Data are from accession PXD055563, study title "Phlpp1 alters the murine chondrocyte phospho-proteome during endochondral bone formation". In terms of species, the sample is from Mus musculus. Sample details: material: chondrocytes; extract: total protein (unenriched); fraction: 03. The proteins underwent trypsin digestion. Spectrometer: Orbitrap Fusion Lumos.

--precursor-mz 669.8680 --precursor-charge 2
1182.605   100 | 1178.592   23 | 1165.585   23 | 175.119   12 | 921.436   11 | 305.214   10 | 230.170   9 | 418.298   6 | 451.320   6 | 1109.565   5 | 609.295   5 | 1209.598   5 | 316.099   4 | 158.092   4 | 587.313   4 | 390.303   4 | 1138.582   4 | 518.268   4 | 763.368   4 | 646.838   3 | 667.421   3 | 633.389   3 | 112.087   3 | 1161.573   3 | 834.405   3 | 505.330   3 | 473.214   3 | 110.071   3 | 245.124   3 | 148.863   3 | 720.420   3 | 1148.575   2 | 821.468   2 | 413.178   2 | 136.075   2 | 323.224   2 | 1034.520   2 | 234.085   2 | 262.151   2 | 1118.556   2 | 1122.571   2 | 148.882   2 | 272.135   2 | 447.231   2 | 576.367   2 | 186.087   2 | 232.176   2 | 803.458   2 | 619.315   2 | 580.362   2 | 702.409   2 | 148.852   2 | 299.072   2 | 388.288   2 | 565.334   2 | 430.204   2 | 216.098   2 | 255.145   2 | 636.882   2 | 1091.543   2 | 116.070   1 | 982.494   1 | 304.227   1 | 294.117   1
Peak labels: y1 175.119 | y2 262.151 | y4 447.231 | y5 518.268 | y6 619.315 | y8 763.368 | y9 834.405 | y10 921.436 | b1 418.298 | b2 505.330 | b3 576.367 | b4 633.389 | b5 720.420 | b6 821.468 | y1-NH3 158.092 | y2-NH3 245.124 | y4-NH3 430.204 | b5-H2O 702.409 | b6-H2O 803.458 | a1 390.303 | internal-SAG 216.098 | imm R-NH3 112.087 | tag ion 305.214
Best candidate: (+304.21)-LSAGSTAGQSR
Est. probability: 0.99
Calculated monoisotopic mass: 1337.7224 Da
Share of listed intensity explained: 26%
From protein: Kinesin family member 7 (Kif7, J3QNW9)
Location: 1216-1226
Neutral mass: 1337.721 Da
Order not fixed by the main ion series: G8-Q9